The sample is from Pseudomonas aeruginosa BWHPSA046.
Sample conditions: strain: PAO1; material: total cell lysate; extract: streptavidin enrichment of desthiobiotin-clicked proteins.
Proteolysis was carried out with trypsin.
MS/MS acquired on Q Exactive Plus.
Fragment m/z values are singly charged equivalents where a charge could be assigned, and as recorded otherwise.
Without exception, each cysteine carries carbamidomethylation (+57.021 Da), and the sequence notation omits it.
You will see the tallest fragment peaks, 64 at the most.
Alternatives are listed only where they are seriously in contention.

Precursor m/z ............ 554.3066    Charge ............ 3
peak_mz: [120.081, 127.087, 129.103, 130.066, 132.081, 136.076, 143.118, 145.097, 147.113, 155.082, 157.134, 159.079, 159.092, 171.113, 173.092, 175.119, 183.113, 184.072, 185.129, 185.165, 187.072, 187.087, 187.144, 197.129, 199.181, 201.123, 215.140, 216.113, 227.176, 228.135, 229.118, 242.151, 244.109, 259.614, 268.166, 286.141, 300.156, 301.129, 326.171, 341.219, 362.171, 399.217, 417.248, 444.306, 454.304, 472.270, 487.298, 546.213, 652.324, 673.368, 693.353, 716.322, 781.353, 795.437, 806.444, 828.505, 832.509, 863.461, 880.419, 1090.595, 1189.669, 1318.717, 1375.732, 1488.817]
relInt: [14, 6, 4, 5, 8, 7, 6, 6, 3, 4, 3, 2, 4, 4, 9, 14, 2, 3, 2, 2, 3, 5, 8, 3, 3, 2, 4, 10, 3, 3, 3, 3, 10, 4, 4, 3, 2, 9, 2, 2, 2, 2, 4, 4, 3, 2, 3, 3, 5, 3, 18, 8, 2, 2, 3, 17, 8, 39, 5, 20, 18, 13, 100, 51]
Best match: ATLGEVFDVAVDLRR
Posterior probability: 0.99
PTMs: none; Calculated mass: 1659.8944 Da; Error: +2.1 ppm; Matched intensity: 61%; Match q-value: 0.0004; Taxon: Pseudomonas aeruginosa; Order taken from the database: V9-D12, L13-R14
Explained peaks: 120.081: imm. F, 143.118: int. LG-CO, 145.097: a(2), 155.082: b(2)-H2O, 171.113: int. LG, 173.092: b(2), 175.119: y(1), 187.072: int. GE, 187.144: int. TL-CO, 197.129: int. TL-H2O, 201.123: int. EV-CO, 215.140: int. TL, 229.118: int. EV, 268.166: b(3)-H2O, 286.141: int. GEV, 300.156: int. LGE, 362.171: int. VFD, 444.306: y(3), 472.270: y(8)²⁺, 795.437: y(14)²⁺, 828.505: y(7), 1090.595: y(9), 1189.669: y(10), 1318.717: y(11), 1375.732: y(12), 1488.817: y(13)